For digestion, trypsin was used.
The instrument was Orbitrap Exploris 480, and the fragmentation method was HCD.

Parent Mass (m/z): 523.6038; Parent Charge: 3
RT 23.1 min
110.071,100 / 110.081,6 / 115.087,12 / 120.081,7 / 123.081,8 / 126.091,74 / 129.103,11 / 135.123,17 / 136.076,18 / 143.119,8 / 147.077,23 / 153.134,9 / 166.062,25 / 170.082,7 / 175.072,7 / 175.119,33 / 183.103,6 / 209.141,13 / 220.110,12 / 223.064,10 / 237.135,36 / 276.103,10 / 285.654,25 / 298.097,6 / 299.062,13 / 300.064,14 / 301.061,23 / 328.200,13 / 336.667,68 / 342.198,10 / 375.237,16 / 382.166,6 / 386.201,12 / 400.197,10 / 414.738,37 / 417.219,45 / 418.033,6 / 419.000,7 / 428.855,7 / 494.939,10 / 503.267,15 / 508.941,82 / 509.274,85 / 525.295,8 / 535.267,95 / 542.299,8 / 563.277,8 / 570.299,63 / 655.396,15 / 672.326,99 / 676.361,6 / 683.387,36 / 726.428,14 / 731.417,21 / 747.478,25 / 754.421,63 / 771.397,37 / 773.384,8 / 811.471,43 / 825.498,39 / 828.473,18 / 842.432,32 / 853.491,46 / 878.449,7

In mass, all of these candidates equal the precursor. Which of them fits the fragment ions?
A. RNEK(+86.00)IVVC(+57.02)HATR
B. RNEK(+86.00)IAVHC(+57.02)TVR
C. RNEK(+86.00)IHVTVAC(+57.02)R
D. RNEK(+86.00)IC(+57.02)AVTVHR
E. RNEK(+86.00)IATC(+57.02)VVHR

B = RNEK(+86.00)IAVHC(+57.02)TVR.

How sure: 99%
Annotation:
ion	m/z
y1	175.119
y3	375.237
y4	535.267
y5	672.326
y5^2	336.667
y6	771.397
y6^2	386.201
y7	842.432
b3	400.197
H immonium	110.071